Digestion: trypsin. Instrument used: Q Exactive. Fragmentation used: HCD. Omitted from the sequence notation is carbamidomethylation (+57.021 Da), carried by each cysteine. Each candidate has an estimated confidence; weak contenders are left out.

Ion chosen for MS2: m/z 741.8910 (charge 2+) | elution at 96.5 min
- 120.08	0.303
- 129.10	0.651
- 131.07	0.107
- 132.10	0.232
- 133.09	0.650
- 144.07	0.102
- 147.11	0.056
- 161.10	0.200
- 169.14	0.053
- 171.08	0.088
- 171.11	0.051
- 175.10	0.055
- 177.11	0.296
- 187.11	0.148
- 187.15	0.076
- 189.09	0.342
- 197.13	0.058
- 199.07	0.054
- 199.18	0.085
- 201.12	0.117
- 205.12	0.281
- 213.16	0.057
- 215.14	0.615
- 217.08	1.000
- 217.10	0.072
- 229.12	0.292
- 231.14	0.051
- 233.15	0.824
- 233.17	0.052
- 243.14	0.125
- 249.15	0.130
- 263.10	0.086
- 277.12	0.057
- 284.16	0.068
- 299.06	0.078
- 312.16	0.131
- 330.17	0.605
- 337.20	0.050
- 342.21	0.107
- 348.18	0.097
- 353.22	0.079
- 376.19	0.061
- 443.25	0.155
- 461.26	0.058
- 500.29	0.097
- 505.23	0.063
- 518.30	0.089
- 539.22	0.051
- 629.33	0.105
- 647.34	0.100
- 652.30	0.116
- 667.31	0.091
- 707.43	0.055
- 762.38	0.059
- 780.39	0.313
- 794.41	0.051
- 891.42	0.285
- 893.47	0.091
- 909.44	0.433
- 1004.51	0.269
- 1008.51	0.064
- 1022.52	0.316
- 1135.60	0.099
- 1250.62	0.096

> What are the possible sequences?
EIKFEFDIIDTL
Match confidence: 0.99
Lower-ranked matches: none close

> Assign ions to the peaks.
| m/z | ion |
|---|---|
| 132.10 | y1 |
| 233.15 | y2 |
| 348.18 | y3 |
| 461.26 | y4 |
| 243.14 | b2 |
| 518.30 | b4 |
| 647.34 | b5 |
| 794.41 | b6 |
| 909.44 | b7 |
| 1022.52 | b8 |
| 1135.60 | b9 |
| 1250.62 | b10 |
| 330.17 | y3-H2O |
| 443.25 | y4-H2O |
| 353.22 | b3-H2O |
| 500.29 | b4-H2O |
| 629.33 | b5-H2O |
| 891.42 | b7-H2O |
| 1004.51 | b8-H2O |
| 215.14 | a2 |
| 189.09 | int(DT-CO) |
| 199.07 | int(DT-H2O) |
| 201.12 | int(DI-CO) |
| 217.08 | int(DT) |
| 229.12 | int(DI) |
| 263.10 | int(FD) |
| 277.12 | int(FE) |
| 342.21 | int(DII) |
| 376.19 | int(FDI) |
| 505.23 | int(EFDI) |
| 539.22 | int(FEFD) |
| 120.08 | imm(F) |

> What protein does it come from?
Ribulose bisphosphate carboxylase large chain (rbcL, P06292), residues 464 to 475.